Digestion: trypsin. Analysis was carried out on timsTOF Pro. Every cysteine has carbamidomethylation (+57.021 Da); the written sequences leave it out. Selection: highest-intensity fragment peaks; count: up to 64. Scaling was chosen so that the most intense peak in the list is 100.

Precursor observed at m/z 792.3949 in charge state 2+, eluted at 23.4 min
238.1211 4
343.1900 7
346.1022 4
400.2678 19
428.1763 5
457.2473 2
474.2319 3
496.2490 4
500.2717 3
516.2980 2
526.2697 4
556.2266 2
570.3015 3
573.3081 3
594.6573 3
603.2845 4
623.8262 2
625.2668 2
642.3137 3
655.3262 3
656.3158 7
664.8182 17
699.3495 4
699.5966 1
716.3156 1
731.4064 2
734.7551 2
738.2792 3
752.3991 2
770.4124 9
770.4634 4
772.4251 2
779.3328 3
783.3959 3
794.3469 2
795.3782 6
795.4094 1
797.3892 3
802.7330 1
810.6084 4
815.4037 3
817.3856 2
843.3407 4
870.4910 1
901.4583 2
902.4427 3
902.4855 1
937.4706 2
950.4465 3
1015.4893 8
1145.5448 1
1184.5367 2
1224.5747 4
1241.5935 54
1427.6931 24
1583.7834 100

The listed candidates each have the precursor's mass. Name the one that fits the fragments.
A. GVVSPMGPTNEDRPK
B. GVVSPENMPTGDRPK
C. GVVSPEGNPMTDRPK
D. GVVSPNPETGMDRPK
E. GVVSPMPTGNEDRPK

Choose B, GVVSPENMPTGDRPK.

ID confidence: 99%
Fragment annotation: 400.27 y3; 428.18 internal SPEN; 664.82 y12++; 752.40 y7-H2O; 770.41 y7; 783.40 precursor-H2O++; 901.46 y8; 1015.49 y9; 1184.54 b12; 1224.57 y11-NH3; 1241.59 y11; 1427.69 y13; 1583.78 precursor